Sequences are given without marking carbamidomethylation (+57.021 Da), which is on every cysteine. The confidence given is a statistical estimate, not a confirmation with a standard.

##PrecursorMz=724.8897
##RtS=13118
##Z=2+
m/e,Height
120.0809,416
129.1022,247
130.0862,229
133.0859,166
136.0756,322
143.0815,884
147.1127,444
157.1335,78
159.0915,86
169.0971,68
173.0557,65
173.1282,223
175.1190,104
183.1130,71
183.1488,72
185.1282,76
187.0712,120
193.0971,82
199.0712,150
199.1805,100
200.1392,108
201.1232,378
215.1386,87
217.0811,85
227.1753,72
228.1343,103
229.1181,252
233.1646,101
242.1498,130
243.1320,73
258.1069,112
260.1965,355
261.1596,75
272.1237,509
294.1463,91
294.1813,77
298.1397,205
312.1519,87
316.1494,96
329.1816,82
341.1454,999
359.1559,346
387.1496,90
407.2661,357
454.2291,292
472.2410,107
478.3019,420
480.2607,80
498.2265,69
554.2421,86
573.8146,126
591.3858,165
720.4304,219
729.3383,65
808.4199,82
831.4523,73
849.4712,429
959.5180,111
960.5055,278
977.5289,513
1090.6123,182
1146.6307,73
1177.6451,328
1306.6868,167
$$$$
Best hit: [Carbamyl]-VESLQEEIAFLK - good, 90%
Calculated mass: 1447.7559 Da | Precursor neutral mass: 1447.765 Da | Order taken from the database: none
Explained peaks:
120.0809: imm(F)
129.1022: y1-H2O
130.0862: y1-NH3
143.0815: b1
147.1127: y1
157.1335: int(IA-CO)
173.1282: int(SL-CO)
183.1130: int(SL-H2O)
185.1282: int(IA)
199.0712: int(ES-H2O)
201.1232: int(SL)
215.1386: int(EI-CO)
217.0811: int(ES)
233.1646: int(FL-CO)
242.1498: int(LQ)
243.1320: int(EI)
258.1069: int(QE)
260.1965: y2
261.1596: int(FL)
272.1237: b2
329.1816: int(SLQ)
341.1454: b3-H2O
359.1559: b3
387.1496: int(QEE)
407.2661: y3
454.2291: b4-H2O
472.2410: b4
478.3019: y4
480.2607: y8-H2O++
591.3858: y5
720.4304: y6
729.3383: b6
831.4523: y7-H2O
849.4712: y7
959.5180: y8-H2O
960.5055: y8-NH3
977.5289: y8
1090.6123: y9
1177.6451: y10
1306.6868: y11

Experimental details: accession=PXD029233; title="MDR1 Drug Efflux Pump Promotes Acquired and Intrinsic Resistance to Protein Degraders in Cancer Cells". Source organism: Homo sapiens. Peptides were generated by digestion with trypsin. The technique used to fragment the peptides was HCD.